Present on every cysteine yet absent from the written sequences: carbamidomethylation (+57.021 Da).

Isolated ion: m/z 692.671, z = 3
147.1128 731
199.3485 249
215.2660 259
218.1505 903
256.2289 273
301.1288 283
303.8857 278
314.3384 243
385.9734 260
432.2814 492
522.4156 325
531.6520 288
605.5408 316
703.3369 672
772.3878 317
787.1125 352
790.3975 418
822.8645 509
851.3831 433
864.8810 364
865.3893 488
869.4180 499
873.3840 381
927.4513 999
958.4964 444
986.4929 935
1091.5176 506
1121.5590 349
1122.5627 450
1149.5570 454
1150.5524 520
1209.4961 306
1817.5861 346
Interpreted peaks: [(147.1128, "y1"), (218.1505, "y2"), (432.2814, "y4"), (790.3975, "y7"), (927.4513, "y8"), (703.3369, "b7"), (986.4929, "b10"), (1149.5570, "b11"), (822.8645, "b15^2"), (873.3840, "b16^2"), (772.3878, "y7-H2O"), (869.4180, "b9-H2O"), (864.8810, "b16-NH3^2"), (958.4964, "a10"), (1121.5590, "a11"), (301.1288, "internal YH"), (865.3893, "b16-NH3^2 iso1"), (1122.5627, "a11 iso1"), (1150.5524, "b11 iso1")]
Peptide call: RETTGTGPSVYHENDTIAK
Probability: 90%
PTMs: none
Matched intensity: 70%
Backbone bonds with an ion: 8 of 18
Precursor neutral mass: 2074.991 Da

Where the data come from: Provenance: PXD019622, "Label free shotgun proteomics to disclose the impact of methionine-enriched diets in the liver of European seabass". Taxonomy: Dicentrarchus labrax. Conditions of this sample: material: liver; time: 85 days of feeding. Digest: trypsin. Measured on Q Exactive.